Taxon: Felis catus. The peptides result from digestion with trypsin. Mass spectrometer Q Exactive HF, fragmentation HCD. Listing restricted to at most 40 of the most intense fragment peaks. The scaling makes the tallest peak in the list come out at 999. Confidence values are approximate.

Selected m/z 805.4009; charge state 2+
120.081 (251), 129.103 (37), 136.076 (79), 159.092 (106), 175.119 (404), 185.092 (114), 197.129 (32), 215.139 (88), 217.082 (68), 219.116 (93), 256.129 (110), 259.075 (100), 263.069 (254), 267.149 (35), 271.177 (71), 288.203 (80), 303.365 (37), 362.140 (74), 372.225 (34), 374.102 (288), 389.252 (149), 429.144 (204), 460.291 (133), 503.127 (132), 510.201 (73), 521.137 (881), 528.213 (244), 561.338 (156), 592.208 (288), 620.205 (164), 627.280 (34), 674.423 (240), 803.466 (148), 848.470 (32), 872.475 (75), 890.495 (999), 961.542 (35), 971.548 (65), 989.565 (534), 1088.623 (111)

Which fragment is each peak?
175.119 -> y1; 197.129 -> int LT-H2O; 215.139 -> int LT; 217.082 -> int SE; 263.069 -> int DM[+15.9949]; 271.177 -> y2-NH3; 288.203 -> y2; 362.140 -> int VDM[+15.9949]; 372.225 -> y3-NH3; 389.252 -> y3; 460.291 -> y4; 561.338 -> y5; 674.423 -> y6; 803.466 -> y7; 890.495 -> y8; 971.548 -> y9-H2O; 989.565 -> y9; 1088.623 -> y10

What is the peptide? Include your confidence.
C[+57.0215]VDM[+15.9949]VVSELTATIR
How sure: very strong, 99%